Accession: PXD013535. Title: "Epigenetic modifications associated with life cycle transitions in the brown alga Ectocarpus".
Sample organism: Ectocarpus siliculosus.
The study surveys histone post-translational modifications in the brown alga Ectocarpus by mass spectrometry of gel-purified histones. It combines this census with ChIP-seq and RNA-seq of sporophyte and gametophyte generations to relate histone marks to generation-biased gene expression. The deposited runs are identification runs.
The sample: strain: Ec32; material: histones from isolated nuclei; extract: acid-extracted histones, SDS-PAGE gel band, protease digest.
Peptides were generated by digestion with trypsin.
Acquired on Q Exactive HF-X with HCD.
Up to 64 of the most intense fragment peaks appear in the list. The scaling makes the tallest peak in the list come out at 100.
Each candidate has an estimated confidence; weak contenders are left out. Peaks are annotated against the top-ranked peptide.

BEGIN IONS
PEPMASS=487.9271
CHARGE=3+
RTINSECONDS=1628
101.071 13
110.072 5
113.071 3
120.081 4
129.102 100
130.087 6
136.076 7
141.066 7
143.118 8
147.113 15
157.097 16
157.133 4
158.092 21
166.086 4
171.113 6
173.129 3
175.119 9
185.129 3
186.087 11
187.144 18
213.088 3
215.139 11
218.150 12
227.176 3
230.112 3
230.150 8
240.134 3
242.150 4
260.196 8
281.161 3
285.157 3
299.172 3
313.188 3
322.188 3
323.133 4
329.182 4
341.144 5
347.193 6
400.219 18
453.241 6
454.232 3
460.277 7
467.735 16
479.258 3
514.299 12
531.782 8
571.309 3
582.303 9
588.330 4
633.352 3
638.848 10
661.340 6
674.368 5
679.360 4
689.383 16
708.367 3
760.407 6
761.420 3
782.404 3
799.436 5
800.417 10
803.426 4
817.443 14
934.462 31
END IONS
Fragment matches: 175.119 (y1+ +R); 322.188 (y2+ +F); 708.367 (y5+ +EEK); 934.462 (y7+ +PE); 467.735 (y7++); 531.782 (y8++ +K); 582.303 (y9++ +T); 638.848 (y10++ +L); 674.368 (y11++ +A); 186.087 (b2+ +NA); 299.172 (b3+ +L); 400.219 (b4+ +T); 313.188 (b6++ +KP); 281.161 (b3-H2O+); 158.092 (a2+); 120.081 (imm. F)
Ranking:
  NALTKPEEEKFR: 99%
Theoretical neutral mass: 1460.7623 Da
Explained intensity: 28%
Backbone bonds with an ion: 9 of 11
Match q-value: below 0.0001
Organism: Ectocarpus siliculosus